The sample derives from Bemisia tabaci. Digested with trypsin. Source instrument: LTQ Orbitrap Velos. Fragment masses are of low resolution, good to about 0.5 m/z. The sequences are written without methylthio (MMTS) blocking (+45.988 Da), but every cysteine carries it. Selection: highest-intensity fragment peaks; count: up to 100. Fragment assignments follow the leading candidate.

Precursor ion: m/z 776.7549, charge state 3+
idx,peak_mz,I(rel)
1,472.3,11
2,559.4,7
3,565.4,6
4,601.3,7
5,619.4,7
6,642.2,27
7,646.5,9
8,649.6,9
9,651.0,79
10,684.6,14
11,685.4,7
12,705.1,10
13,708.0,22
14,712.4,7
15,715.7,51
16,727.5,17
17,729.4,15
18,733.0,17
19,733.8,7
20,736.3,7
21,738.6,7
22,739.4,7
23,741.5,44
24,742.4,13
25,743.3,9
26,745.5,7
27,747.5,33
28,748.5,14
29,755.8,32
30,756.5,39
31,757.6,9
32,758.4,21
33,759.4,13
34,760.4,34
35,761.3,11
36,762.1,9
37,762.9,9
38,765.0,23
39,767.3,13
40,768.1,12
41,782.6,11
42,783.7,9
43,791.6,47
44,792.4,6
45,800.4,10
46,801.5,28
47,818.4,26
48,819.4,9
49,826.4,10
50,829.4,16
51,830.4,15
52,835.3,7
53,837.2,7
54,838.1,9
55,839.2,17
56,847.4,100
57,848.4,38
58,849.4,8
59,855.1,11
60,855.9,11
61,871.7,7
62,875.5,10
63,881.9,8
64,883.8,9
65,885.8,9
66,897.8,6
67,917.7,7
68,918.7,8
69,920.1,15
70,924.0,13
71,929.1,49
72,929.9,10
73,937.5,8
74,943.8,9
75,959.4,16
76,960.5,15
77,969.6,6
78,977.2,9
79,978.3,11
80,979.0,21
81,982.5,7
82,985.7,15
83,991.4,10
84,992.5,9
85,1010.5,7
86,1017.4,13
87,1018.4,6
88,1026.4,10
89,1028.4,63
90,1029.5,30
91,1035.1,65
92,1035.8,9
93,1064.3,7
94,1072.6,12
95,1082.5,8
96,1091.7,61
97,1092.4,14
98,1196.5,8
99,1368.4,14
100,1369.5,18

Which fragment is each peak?
- 559.4: y5
- 646.5: y6
- 760.4: y7
- 847.4: y8
- 1017.4: y10
- 651.0: y13++
- 755.8: y15++
- 791.6: y16++
- 929.1: y18++
- 985.7: y19++
- 472.3: b5
- 619.4: b6
- 747.5: b7
- 818.4: b8
- 1028.4: b10
- 1196.5: b12
- 741.5: b15++
- 1035.1: b21++
- 1091.7: b22++
- 829.4: y8-H2O
- 601.3: b6-H2O
- 729.4: b7-H2O
- 800.4: b8-H2O
- 1010.5: b10-H2O
- 969.6: b20-H2O++
- 1082.5: b22-H2O++
- 748.5: b7 isotope
- 761.3: y7 isotope
- 819.4: b8 isotope
- 848.4: y8 isotope
- 1018.4: y10 isotope
- 1029.5: b10 isotope

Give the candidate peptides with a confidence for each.
1. TGSIIFQAPLPADGISNSDAIIK - secure

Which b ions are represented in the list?
b5, b6, b7, b8, b10, b12, b15, b21 and b22.

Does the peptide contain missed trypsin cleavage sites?
No.